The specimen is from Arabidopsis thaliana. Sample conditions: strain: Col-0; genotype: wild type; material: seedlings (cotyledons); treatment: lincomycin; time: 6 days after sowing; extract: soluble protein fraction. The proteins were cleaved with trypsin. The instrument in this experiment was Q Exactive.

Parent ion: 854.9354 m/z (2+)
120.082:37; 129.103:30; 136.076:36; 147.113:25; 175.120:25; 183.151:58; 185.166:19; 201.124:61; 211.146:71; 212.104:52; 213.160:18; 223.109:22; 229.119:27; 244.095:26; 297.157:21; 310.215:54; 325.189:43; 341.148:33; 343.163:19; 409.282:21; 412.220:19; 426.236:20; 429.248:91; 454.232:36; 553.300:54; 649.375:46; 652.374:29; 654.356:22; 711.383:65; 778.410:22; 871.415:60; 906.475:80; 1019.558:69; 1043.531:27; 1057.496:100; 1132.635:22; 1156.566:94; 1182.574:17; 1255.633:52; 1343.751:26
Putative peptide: AGDPIVVWC[Carbamidomethyl]GPQPNAK - 0.99
Calculated monoisotopic mass: 1707.8403 Da | Cleavages seen: 10 of 15 | Stretches of unproven order: A1-D3, P11-Q12, P13-A15
Marked peaks: y1+ +K = 147.113, y4+ +PNA = 429.248, y6+ +PQ = 654.356, y7+ +G = 711.383, y8+ +C[Carbamidomethyl] = 871.415, y9+ +W = 1057.496, y10+ +V = 1156.566, y11+ +V = 1255.633, b3+ +AGD = 244.095, b4+ +P = 341.148, b5+ +I = 454.232, b6+ +V = 553.300, b7+ +V = 652.374, y1-H2O+ = 129.103, y2-NH3+ = 201.124, y4-NH3+ = 412.220, a5+ = 426.236, internal-PI-CO = 183.151, internal-IV-CO = 185.166, internal-PI = 211.146, internal-PN = 212.104, internal-IV = 213.160, internal-PIV = 310.215, internal-PIVV = 409.282